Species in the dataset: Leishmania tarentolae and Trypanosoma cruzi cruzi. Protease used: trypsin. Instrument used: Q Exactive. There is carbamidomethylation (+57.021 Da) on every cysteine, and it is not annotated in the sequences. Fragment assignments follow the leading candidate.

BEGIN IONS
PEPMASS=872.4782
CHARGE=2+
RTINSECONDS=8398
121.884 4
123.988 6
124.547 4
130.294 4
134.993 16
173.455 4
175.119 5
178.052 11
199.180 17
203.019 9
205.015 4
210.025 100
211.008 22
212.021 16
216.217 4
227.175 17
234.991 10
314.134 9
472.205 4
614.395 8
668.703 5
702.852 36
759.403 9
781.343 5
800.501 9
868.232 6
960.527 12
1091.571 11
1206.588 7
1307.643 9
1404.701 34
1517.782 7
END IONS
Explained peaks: 175.12 -> y1 +R | 614.40 -> y6 | 800.50 -> y8 +SV | 960.53 -> y9 +C | 1091.57 -> y10 +M | 1206.59 -> y11 +D | 1307.64 -> y12 +T | 1404.70 -> y13 +P | 702.85 -> y13^2 | 1517.78 -> y14 +L | 759.40 -> y14^2 | 227.18 -> b2 +LI | 199.18 -> a2 | 314.13 -> PTD internal
Proposed peptide: LILPTDMCSVAAALLR
Conf.: 99%
PTMs: only the fixed ones
Formula: C76H134N20O22S2
Theoretical neutral mass: 1742.9423 Da
Explained intensity: 45%
Cleavages seen: 9 of 15